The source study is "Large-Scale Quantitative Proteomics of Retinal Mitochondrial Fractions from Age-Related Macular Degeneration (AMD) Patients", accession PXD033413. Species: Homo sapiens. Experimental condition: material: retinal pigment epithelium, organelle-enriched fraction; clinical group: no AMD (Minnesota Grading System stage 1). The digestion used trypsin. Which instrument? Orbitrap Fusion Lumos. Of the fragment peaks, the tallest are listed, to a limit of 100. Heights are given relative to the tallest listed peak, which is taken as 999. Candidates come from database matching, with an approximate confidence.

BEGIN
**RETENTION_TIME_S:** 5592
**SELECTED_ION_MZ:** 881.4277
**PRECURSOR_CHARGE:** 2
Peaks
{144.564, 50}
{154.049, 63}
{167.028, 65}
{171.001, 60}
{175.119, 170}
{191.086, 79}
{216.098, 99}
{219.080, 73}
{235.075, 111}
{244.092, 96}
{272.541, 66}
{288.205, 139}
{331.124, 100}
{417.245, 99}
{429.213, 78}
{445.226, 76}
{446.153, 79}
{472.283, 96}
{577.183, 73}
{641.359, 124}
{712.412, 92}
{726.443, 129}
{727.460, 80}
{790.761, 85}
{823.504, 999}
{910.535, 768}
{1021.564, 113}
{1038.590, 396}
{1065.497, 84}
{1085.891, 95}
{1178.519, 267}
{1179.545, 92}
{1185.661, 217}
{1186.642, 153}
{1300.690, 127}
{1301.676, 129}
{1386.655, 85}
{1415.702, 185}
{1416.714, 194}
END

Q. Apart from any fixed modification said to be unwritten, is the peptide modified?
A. The answer is no.

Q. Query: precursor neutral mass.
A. 1760.841 Da = 2 × (m/z − 1.00728).

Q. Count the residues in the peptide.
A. Residue count: 15.

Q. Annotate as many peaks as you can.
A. y1 175.119 | y2 288.205 | y3 417.245 | y6 726.443 | y7 823.504 | y8 910.535 | y9 1038.590 | y10 1185.661 | y11 1300.690 | y12 1415.702 | b2 219.080 | b5 577.183 | y9-NH3 1021.564 | a2 191.086 | SQ internal 216.098 | QD internal 244.092 | SQD internal 331.124 | SQDD internal 446.153 | y12 iso1 1416.714

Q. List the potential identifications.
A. MSQDDFQSPPIVELR
ID confidence: 0.99

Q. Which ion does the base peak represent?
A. Ion y7 is the peak at m/z 823.504: the last 7 residues (PPIVELR), charge 1+.

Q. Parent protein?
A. Engulfment and cell motility protein 2 (ELMO2, Q96JJ3), residues 516 to 530.

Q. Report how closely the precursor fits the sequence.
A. The calculated m/z equals 881.4274; accordingly, the error equals +0.3 ppm.